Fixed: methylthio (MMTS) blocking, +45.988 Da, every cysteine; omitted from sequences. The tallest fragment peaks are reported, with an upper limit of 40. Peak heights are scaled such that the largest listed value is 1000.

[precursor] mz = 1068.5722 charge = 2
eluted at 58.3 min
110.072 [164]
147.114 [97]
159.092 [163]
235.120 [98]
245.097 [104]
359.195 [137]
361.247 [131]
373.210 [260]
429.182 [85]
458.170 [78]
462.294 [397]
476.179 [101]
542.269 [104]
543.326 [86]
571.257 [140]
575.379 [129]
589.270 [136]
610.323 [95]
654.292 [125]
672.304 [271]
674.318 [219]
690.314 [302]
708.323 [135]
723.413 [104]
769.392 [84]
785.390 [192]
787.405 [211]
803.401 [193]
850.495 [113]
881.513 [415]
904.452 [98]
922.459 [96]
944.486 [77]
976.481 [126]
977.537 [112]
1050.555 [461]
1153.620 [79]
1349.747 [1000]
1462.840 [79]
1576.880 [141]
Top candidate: M[Oxidation]PTTINIPVNSAPGALGLPEK
ID confidence: highly likely, 90%
Mass error: +0.1 ppm; Share of listed intensity explained: 43%; Cleavages seen: 8 of 20; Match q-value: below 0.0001; Organism: Saccharomyces cerevisiae
Peak labels:
110.072 [164] [unknown]
147.114 [97] [y1]
159.092 [163] [unknown]
235.120 [98] [unknown]
245.097 [104] [b2]
359.195 [137] [unknown]
361.247 [131] [unknown]
373.210 [260] [y3]
429.182 [85] [b4-H2O]
458.170 [78] [unknown]
462.294 [397] [unknown]
476.179 [101] [unknown]
542.269 [104] [b5-H2O]
543.326 [86] [unknown]
571.257 [140] [unknown]
575.379 [129] [unknown]
589.270 [136] [unknown]
610.323 [95] [b6-CH4SO]
654.292 [125] [unknown]
672.304 [271] [unknown]
674.318 [219] [b6]
690.314 [302] [unknown]
708.323 [135] [unknown]
723.413 [104] [y15-NH3^2]
769.392 [84] [b7-H2O]
785.390 [192] [unknown]
787.405 [211] [b7]
803.401 [193] [unknown]
850.495 [113] [unknown]
881.513 [415] [y9]
904.452 [98] [unknown]
922.459 [96] [unknown]
944.486 [77] [unknown]
976.481 [126] [unknown]
977.537 [112] [unknown]
1050.555 [461] [unknown]
1153.620 [79] [y12]
1349.747 [1000] [y14]
1462.840 [79] [y15]
1576.880 [141] [y16]

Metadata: Sample organism: Saccharomyces cerevisiae. Recorded for this sample: material: mitochondria; method: Orbitrap Exploris 480, DDA positive mode. Digestion enzyme: trypsin.